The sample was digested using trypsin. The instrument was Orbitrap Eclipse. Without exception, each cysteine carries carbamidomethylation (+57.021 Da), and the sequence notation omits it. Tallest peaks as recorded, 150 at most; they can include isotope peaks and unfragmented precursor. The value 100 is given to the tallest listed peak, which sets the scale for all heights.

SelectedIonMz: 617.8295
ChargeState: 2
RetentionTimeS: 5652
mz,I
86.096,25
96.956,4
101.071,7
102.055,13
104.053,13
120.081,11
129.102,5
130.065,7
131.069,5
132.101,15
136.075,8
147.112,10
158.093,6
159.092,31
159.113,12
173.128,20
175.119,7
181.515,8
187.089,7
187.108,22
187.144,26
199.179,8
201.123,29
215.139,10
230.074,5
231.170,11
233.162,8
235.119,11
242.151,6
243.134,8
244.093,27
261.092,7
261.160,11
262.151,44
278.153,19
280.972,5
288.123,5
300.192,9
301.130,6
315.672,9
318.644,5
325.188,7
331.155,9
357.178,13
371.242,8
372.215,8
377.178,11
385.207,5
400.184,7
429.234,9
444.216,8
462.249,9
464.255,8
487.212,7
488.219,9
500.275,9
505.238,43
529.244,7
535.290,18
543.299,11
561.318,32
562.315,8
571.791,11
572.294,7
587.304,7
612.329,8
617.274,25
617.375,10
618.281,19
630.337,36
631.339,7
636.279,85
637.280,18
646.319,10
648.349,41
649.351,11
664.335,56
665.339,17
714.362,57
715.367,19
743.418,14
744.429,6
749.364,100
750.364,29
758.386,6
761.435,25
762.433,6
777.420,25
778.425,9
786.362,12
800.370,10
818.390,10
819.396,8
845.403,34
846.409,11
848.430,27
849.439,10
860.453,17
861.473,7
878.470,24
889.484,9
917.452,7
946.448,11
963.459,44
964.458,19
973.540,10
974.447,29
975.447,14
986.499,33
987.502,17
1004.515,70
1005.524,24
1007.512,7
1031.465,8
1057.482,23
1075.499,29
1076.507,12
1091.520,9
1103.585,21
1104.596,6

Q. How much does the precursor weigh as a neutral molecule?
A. It comes to 1233.644 Da, via (m/z − 1.00728) × 2.

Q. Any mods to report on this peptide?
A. Modifications to report: none.

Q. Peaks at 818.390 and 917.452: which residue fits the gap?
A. Observed difference: 99.062. Matching residue: valine (V). Residue mass: 99.068.

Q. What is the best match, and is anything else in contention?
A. SLVEASSSGVSVL, probability 0.99

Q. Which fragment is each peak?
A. 86.096 immonium L/I, 102.055 immonium E, 132.101 y1, 173.128 a2, 201.123 b2, 231.170 y2, 300.192 b3, 429.234 b4, 500.275 b5, 561.318 y6, 587.304 b6, 630.337 y7-H2O, 631.339 y7-H2O 13C, 648.349 y7, 649.351 y7 13C, 800.370 b9-H2O, 818.390 b9, 819.396 b9 13C, 917.452 b10

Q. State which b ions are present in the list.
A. b2, b3, b4, b5, b6, b9 and b10.